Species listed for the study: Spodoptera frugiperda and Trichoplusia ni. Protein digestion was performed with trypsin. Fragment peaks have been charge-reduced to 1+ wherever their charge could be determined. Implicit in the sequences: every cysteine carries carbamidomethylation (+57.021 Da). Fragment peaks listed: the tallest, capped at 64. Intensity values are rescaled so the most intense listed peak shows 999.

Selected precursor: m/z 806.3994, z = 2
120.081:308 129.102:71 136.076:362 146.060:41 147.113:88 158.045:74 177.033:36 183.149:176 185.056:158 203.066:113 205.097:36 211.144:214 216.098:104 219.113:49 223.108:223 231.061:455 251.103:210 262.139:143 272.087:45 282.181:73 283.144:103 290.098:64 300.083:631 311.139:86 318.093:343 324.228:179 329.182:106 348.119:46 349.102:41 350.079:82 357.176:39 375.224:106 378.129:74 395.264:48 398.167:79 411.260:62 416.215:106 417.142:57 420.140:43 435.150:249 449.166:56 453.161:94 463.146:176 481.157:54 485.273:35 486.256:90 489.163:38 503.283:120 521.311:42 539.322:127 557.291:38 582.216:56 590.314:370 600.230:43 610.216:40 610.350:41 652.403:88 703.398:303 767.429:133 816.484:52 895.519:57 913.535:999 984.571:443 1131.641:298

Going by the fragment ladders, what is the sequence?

Precursor m/z 806.3994 at 2+ works out to 1610.784 Da neutral mass.

From the C-terminus, the y series, with water plus one proton (19.018) as its origin:
y1 147.113: +128.095 = K
y2 262.139: +115.026 = D
y3 375.224: +113.085 = L/I
y4 503.283: +128.059 = Q
y5 590.314: +87.031 = S
y6 703.398: +113.084 = L/I
y7 816.484: +113.086 = L/I
y8 913.535: +97.051 = P
y9 984.571: +71.036 = A
y10 1131.641: +147.070 = F
End of the y ladder to MH+: 480.15 = a gap, not read here

b series from the N-terminal end, starting value H+ (1.007):
b2 231.061: +230.054 = a mass that would fit D + D
b3 318.093: +87.032 = S
b4 481.157: +163.064 = Y

These steps get as far as <gap 230.054>SYFAPLLSQLDK, leaving the gaps open. Any L could be I.

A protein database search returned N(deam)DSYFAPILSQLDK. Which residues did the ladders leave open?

230.054 = N(deam)D (calculated 230.054)
Total: 1610.783 Da calculated, 1610.784 Da from the precursor.

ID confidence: 99%
Peak assignments: imm F 120.081; y1-H2O+ 129.102; imm Y 136.076; y1+ 147.113; int(PI-CO) 183.149; a2+ 203.066; int(PI) 211.144; int(SQ) 216.098; int(FA) 219.113; int(SY-CO) 223.108; b2+ 231.061; int(SY) 251.103; y2+ 262.139; int(API) 282.181; int(YF-CO) 283.144; a3+ 290.098; b3-H2O+ 300.083; int(YF) 311.139; b3+ 318.093; int(PIL) 324.228; int(LSQ) 329.182; int(QLD) 357.176; y3+ 375.224; int(APIL) 395.264; int(PILS) 411.260; a4+ 453.161; b4-H2O+ 463.146; b4+ 481.157; y4-H2O+ 485.273; y4-NH3+ 486.256; y4+ 503.283; int(PILSQ) 539.322; y5+ 590.314; b5-H2O+ 610.216; int(PILSQL) 652.403; y6+ 703.398; y7+ 816.484; y8-H2O+ 895.519; y8+ 913.535; y9+ 984.571; y10+ 1131.641